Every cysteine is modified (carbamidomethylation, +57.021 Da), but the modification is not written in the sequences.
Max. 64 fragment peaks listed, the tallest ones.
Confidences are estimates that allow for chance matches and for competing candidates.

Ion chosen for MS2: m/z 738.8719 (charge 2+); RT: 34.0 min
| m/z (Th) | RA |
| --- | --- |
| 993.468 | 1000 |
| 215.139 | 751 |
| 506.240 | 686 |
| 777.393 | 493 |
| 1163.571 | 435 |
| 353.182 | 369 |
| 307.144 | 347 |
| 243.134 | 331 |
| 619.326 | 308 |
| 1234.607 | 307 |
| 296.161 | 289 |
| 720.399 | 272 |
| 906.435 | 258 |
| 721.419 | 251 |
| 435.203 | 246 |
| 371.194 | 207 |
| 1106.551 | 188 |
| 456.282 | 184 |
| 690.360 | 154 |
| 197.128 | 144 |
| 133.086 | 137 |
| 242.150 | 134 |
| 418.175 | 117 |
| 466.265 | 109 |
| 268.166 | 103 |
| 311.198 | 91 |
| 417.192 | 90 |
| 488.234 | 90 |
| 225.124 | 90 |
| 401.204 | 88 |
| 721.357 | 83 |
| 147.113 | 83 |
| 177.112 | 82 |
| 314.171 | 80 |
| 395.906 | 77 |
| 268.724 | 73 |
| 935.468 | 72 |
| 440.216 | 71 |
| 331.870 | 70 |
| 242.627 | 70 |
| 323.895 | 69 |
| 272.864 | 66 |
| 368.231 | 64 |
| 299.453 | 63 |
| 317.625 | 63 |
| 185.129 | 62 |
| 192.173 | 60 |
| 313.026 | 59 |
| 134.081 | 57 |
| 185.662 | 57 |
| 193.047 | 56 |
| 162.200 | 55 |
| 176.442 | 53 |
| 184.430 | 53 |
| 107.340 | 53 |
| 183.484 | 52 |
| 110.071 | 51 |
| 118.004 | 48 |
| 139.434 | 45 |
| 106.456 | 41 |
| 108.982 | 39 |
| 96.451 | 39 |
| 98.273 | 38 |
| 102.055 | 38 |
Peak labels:
mz,ion
147.11,y1
307.14,y2
435.20,y3
506.24,y4
619.33,y5
690.36,y6
777.39,y7
906.44,y8
993.47,y9
1106.55,y10
1163.57,y11
1234.61,y12
243.13,b2
314.17,b3
371.19,b4
417.19,y3-18
418.18,y3-17
488.23,y9-18^2+
225.12,b2-18
296.16,b3-18
353.18,b4-18
466.27,b5-18
102.06,a1
215.14,a2
185.13,int. LA
242.15,int. LAG
401.20,int. ESAI
Peptide call: ELAGLSESAIAQCK - 99%
Chemical formula: C61H105N17O23S
Calculated monoisotopic mass: 1475.7290 Da
Precursor error: +0.2 ppm
Intensity explained: 71%
Cleavages seen: 12 of 13
Residues the ladder does not order: E1-L2

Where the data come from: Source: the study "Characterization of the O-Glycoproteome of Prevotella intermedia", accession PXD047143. The analysed material came from Prevotella intermedia ATCC 25611 = DSM 20706. The proteins underwent trypsin digestion. Acquisition instrument: Orbitrap Fusion Lumos.